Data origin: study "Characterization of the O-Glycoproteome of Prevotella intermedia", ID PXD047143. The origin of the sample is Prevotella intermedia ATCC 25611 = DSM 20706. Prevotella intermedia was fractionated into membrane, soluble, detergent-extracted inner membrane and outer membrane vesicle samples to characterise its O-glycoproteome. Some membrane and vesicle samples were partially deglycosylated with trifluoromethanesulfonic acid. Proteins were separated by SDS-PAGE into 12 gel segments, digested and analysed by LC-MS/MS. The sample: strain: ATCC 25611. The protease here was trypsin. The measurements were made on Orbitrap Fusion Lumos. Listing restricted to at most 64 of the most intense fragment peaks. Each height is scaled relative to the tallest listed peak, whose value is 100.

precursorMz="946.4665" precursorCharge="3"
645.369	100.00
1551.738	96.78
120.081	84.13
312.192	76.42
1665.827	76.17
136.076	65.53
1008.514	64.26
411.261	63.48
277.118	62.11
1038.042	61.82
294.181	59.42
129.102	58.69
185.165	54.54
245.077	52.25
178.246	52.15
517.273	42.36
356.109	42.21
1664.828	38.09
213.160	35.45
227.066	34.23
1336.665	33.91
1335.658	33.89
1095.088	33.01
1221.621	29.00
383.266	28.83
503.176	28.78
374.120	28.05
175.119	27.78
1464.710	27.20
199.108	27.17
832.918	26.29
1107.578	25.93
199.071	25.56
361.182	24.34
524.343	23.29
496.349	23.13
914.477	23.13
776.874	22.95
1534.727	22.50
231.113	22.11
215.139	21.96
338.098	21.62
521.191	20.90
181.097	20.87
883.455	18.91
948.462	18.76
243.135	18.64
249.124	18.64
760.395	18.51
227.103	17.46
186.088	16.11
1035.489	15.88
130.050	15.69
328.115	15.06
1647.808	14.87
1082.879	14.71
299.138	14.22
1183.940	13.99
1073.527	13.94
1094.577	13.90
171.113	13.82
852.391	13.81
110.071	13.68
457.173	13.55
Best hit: EDEFELPTLVLSENNVTFDKGVGER (99%)
Precursor mass error: +0.3 ppm | Explained intensity: 75% | Bond coverage: 17 of 24 | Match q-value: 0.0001 | Precursor neutral mass: 2836.378 Da | Stretches of unproven order: E1-D2, P7-V10, T17-F18, G21-V22, G23-E24
Peaks accounted for: 645.37 -> y6 | 1551.74 -> y14 | 120.08 -> immonium F | 312.19 -> internal-LPT | 1665.83 -> y15 13C | 1008.51 -> y9 | 411.26 -> internal-PTLV | 277.12 -> internal-EF | 1038.04 -> y19^2+ | 294.18 -> internal-LPT-18 | 185.17 -> internal-LV-28 | 245.08 -> b2 | 517.27 -> y5 | 356.11 -> b3-18 | 1664.83 -> y15 | 213.16 -> internal-LV | 227.07 -> b2-18 | 1336.67 -> y12 13C | 1335.66 -> y12 | 1095.09 -> y20^2+ 13C | 1221.62 -> y11 | 503.18 -> b4-18 | 374.12 -> b3 | 175.12 -> y1 | 1464.71 -> y13 | 199.11 -> internal-PT | 832.92 -> y15^2+ | 1107.58 -> y10 | 361.18 -> y3 | 524.34 -> internal-PTLVL | 1534.73 -> y14-17 | 231.11 -> internal-TF-18 | 215.14 -> internal-TL | 521.19 -> b4 | 181.10 -> y3^2+ | 243.14 -> internal-EL | 249.12 -> internal-TF | 760.40 -> y7 | 1647.81 -> y15-17 | 1094.58 -> y20^2+ | 171.11 -> internal-PT-28